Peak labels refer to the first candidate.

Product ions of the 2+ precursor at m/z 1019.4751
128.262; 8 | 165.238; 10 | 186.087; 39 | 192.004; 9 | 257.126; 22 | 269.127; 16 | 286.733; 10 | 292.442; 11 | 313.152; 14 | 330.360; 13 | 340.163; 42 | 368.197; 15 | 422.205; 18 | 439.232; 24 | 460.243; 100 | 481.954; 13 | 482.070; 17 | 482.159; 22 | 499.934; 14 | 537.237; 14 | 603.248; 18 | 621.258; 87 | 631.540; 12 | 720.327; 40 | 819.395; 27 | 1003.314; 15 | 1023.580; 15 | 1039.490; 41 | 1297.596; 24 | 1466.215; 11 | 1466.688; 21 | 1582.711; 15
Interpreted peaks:
460.243	y4+
621.258	y5+ +C[+58.0055]
720.327	y6+ +V
819.395	y7+ +V
1039.490	y9+ +GY
1466.688	y13+
186.087	b2+ +AN
257.126	b3+ +A
603.248	y5-H2O+
340.163	b4-H2O+
439.232	b5-H2O+
Sequences that fit:
  ANATVDGLEQGYVVC[+58.0055]PSEK, 90%
Modifications: carboxymethylation on C15; Elemental formula: C86H136N22O33S; Theoretical neutral mass: 2036.9361 Da; Organism: Homo sapiens; Order not shown by the fragments: A1-N2, T4-D6, G7-Q10, G11-Y12, P16-K19

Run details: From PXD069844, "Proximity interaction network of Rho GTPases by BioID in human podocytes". The sample originates from Homo sapiens. Experimental condition: material: immortalized podocytes, streptavidin pulldown; treatment: BioID bait Cdc42; genotype: wild type. Cleavage enzyme: trypsin. Data were collected on Orbitrap Fusion.